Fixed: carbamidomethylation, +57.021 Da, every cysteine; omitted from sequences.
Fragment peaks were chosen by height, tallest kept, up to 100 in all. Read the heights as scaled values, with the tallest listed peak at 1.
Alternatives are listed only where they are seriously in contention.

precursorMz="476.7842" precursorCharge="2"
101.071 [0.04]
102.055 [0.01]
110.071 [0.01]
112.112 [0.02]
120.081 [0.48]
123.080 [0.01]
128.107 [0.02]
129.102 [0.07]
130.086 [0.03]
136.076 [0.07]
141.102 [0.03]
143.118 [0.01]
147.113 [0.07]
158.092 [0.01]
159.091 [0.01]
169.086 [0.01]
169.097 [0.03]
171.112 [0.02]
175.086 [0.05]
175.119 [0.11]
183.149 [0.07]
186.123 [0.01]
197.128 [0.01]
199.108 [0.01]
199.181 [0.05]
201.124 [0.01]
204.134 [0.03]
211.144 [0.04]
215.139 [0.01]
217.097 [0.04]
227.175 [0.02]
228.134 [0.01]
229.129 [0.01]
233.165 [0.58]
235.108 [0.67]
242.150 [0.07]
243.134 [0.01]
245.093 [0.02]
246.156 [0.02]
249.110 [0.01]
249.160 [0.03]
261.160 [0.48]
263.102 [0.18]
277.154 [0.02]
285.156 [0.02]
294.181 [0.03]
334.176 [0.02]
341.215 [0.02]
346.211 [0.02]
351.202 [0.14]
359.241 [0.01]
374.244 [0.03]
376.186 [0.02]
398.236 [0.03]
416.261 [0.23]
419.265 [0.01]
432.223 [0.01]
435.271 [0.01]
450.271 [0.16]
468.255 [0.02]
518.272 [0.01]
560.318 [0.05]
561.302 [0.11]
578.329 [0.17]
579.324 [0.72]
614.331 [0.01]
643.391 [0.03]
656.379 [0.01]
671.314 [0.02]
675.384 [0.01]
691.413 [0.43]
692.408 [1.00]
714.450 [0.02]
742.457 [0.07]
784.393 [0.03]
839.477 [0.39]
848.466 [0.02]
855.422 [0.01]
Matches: {"IFIYGLAR": "99%"}
Mods: none | Formula: C47H73N11O10 | Explained intensity: 58% | Observed mass: 951.554 Da | Order taken from the database: none
Matched peaks: 120.081 (imm(F)); 136.076 (imm(Y)); 143.118 (GL-CO internal); 158.092 (y1-NH3); 171.112 (GL internal); 175.119 (y1); 229.129 (y2-NH3); 233.165 (a2); 242.150 (GLA internal); 246.156 (y2); 249.160 (IY-CO internal); 261.160 (b2); 277.154 (IY internal); 334.176 (IYG internal); 359.241 (y3); 374.244 (b3); 416.261 (y4); 579.324 (y5); 675.384 (y6-NH3); 692.408 (y6); 839.477 (y7)

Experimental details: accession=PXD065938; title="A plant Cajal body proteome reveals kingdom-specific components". The sample originates from Nicotiana benthamiana. Digestion protease: trypsin. Fragment m/z values are singly charged equivalents where a charge could be assigned, and as recorded otherwise.